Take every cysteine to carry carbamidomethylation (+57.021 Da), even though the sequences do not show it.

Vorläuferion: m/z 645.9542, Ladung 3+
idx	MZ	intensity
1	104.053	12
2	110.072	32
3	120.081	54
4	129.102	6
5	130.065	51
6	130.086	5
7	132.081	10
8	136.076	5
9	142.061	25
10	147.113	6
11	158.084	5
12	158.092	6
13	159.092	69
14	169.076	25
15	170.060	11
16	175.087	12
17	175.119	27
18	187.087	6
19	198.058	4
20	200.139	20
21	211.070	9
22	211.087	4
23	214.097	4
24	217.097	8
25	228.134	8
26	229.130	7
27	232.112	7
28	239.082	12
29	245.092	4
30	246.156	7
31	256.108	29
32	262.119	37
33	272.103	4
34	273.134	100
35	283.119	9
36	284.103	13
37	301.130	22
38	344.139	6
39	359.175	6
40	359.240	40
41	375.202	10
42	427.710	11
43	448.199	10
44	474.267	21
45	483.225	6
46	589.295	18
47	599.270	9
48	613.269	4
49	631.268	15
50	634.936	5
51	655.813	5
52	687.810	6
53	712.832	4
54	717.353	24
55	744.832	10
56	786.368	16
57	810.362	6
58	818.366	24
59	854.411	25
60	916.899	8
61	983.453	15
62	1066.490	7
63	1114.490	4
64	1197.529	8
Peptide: NWFNLM[Oxidation]MEHQDDLAR
Match confidence: fairly high, 90%
Other candidates: NWFNLMM[Oxidation]EHQDDLAR (very low, 10%)
Elemental formula: C83H122N24O26S2
Monoisotopic mass: 1934.8404 Da
Error: +0.2 ppm
Intensity explained: 70%
Bonds covered: 13 of 14
Order taken from the database: N1-W2
Ion assignments (first sequence):
imm. M 104.05
imm. H 110.07
imm. F 120.08
y1-NH3 158.09
imm. W 159.09
y1 175.12
internal NL-CO 200.14
internal NL 228.13
y2-NH3 229.13
y2 246.16
internal FN 262.12
a2 273.13
b2-H2O 283.12
b2-NH3 284.10
b2 301.13
y3 359.24
internal FNL 375.20
y7^2 427.71
b3 448.20
y4 474.27
y8-H2O^2 483.23
y5 589.30
y10-CH4SO^2 599.27
y10^2 631.27
y11-CH4SO^2 655.81
y11^2 687.81
y12-CH4SO^2 712.83
y6 717.35
y12^2 744.83
y13-CH4SO^2 786.37
y13^2 818.37
y7 854.41
y8 983.45
y9 1114.49
y10-CH4SO 1197.53

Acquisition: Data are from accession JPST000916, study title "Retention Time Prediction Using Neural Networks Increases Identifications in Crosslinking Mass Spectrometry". Sampled organism(s): Escherichia coli. E. coli K-12 lysate SEC-fractionated, crosslinked with DSS, pooled, reduced/alkylated, LysC/trypsin digested, SCX and hSAX fractionated; nano-RP C18 50 cm LC, Q Exactive HF (or Fusion Lumos), top10 stepped-HCD, precursors z=3-6. Recorded for this sample: strain: K-12 BW25113; material: cell lysate (soluble high molecular weight proteome); treatment: crosslinked with disuccinimidyl suberate; extract: SEC fractions pooled, SCX and hSAX fractionation; fraction: SCX 18, hSAX 10. Protein cleavage by trypsin.